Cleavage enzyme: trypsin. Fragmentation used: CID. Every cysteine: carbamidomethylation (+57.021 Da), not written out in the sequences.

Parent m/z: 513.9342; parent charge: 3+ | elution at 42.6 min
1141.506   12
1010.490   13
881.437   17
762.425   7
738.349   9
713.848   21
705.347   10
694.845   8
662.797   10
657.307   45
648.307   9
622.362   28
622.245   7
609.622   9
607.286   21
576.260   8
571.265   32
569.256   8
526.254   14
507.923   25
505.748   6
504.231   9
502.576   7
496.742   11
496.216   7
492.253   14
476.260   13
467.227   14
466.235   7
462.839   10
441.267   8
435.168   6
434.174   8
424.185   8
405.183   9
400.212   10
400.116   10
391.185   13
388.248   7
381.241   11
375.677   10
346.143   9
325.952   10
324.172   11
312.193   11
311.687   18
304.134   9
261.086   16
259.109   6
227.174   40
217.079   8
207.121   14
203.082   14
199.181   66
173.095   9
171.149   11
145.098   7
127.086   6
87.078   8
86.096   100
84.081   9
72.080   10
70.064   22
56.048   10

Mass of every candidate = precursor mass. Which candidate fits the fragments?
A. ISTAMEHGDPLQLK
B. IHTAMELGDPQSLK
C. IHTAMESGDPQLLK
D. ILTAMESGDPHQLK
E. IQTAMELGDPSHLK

D, namely ILTAMESGDPHQLK.

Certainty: 0.99
What each peak is: immonium P at 70.064; immonium K-NH3 at 84.081; immonium L/I at 86.096; a2+ at 199.181; internal AM at 203.082; internal ES at 217.079; b2+ at 227.174; internal ME at 261.086; y5++ at 311.687; b4-H2O+ at 381.241; y3+ at 388.248; internal PHQL at 476.260; y9-H2O++ at 496.742; y9++ at 505.748; precursor-H2O+++ at 507.923; y10++ at 571.265; y5+ at 622.362; y12-H2O++ at 648.307; y12++ at 657.307; y13-NH3++ at 705.347; y13++ at 713.848; y8+ at 881.437; y9+ at 1010.490; y10+ at 1141.506